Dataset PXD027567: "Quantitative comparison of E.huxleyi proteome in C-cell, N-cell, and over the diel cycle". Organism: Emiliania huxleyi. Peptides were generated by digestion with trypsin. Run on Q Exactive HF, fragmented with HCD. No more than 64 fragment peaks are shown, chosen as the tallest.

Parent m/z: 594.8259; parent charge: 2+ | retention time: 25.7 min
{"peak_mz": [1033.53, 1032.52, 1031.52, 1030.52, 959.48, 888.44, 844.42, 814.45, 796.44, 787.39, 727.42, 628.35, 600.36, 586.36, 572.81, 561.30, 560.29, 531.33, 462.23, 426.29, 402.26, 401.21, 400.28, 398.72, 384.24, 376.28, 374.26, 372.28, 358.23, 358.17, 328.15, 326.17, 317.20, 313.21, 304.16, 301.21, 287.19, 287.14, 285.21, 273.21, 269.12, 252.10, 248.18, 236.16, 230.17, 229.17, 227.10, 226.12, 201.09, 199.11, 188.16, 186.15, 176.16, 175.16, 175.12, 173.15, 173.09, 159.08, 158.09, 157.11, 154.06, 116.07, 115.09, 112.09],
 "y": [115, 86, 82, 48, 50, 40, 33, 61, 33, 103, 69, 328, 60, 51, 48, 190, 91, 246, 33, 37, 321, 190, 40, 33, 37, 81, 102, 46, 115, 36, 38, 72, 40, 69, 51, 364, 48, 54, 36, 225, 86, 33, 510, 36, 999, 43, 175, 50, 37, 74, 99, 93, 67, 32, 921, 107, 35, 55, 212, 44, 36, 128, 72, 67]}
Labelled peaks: 175.12 is y1 +R; 304.16 is y2 +E; 462.23 is y4 +SA; 561.30 is y5 +V; 787.39 is y7 +PE; 888.44 is y8 +T; 301.21 is b1 +(tmt)-A; 402.26 is b2 +T; 628.35 is b4 +PE; 727.42 is b5 +V; 814.45 is b6 +S; 157.11 is y1-H2O; 158.09 is y1-NH3; 287.14 is y2-NH3; 358.17 is y3-NH3; 384.24 is b2-H2O; 796.44 is b6-H2O; 273.21 is a1; 374.26 is a2; 600.36 is a4; 159.08 is internal SA; 173.09 is internal AE-CO; 199.11 is internal TP; 201.09 is internal AE; 227.10 is internal PE; 326.17 is internal PEV; 328.15 is internal TPE; 112.09 is immonium R-NH3; 230.17 is tag ion
Match: (tmt)-ATPEVSAER
Estimated confidence: almost certain, 99%
Also possible: -
Elemental formula: C47[13C]4H86N13[15N]O18; Calculated mass: 1187.6349 Da; Intensity explained: 62%; Bonds covered: 7 of 8; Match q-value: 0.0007; Protein match: 60S ribosomal protein L6 (EHUX00137_LOCUS25128, A0A7S3WJL4); Taxon: Emiliania huxleyi; Stretches of unproven order: P3-E4